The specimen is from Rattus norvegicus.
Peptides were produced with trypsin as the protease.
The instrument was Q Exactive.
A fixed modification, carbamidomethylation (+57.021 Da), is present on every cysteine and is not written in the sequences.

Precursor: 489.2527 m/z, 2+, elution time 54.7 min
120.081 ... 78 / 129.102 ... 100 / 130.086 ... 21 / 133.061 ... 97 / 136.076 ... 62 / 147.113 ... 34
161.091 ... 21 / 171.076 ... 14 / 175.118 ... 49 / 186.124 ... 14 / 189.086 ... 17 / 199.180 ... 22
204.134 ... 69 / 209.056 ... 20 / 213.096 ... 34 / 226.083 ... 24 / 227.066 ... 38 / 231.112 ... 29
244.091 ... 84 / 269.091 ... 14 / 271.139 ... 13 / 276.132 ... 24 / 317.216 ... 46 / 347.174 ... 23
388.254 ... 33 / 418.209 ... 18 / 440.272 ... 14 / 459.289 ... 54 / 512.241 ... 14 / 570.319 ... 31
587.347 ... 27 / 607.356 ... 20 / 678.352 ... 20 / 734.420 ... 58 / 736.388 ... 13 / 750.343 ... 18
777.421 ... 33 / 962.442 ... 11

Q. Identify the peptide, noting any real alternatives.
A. DQFQAALGK (confident, 99%)

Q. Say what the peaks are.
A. 120.08 (imm F), 129.10 (y1-H2O), 130.09 (y1-NH3), 147.11 (y1), 186.12 (y2-H2O), 204.13 (y2), 226.08 (b2-H2O), 227.07 (b2-NH3), 244.09 (b2), 271.14 (QAA internal), 276.13 (QF internal), 317.22 (y3), 388.25 (y4), 418.21 (FQAA internal), 459.29 (y5), 570.32 (y6-NH3), 587.35 (y6), 734.42 (y7)

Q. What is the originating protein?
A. Complement C4 (C4, P08649), residues 315 to 323 (shared; other genes: 2).

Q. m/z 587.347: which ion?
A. The ion y6 accounts for m/z 587.347: the last 6 residues (QAALGK), charge 1+.

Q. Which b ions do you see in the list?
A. b2.